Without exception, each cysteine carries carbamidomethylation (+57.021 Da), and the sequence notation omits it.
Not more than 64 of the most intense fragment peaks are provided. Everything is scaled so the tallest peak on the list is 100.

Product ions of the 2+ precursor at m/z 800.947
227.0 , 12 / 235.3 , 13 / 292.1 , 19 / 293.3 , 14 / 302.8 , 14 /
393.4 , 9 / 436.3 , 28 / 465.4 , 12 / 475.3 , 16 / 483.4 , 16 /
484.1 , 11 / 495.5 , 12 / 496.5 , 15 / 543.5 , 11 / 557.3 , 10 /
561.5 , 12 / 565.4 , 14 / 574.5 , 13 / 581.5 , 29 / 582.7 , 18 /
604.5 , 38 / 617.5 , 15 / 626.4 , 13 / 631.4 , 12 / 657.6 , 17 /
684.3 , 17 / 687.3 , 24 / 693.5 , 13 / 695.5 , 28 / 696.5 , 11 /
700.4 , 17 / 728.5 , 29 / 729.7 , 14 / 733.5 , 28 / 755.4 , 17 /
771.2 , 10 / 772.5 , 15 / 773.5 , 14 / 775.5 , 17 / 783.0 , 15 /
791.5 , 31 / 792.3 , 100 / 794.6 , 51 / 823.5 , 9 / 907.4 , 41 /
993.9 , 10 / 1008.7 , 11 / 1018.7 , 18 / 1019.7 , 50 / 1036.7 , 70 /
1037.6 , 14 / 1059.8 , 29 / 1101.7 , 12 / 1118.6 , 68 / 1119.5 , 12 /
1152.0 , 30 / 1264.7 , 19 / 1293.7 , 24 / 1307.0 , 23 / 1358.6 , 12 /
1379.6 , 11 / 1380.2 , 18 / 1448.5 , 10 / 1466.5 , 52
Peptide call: K[+6.0201]SDIDEIVLVGGSTR[+6.0201], probability 0.99
Mods: a heavy SILAC label on K1 and a heavy SILAC label on R15
Molecular formula: C55[13C]12H117N19O25
Monoisotopic mass: 1599.8871 Da
Explained intensity: 45%
Bond coverage: 10 of 14
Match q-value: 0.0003
Species: Mus musculus
Residues the ladder does not order: G11-R15
Assignments: 465.4 y5-H2O; 483.4 y5; 565.4 b5; 695.5 y7; 696.5 y7+i; 792.3 p-H2O^2; 794.6 y8; 907.4 y9; 1018.7 y10-H2O; 1019.7 b9; 1036.7 y10; 1037.6 y10+i; 1101.7 b10-NH3; 1118.6 b10; 1119.5 b10+i; 1152.0 y11; 1264.7 y12; 1379.6 y13; 1466.5 y14

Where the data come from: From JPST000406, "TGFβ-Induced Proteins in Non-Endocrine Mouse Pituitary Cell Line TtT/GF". The sample comes from Mus musculus. Recorded for this sample: strain: TtT/GF; material: cultured cells; silac mix: vehicle (light) and SB431542 TGFβ receptor I inhibitor (heavy); fraction: fraction 4. Proteolysis: trypsin. Mass spectrometer used: LTQ Orbitrap. MS2 resolution: low (0.5 m/z tolerance).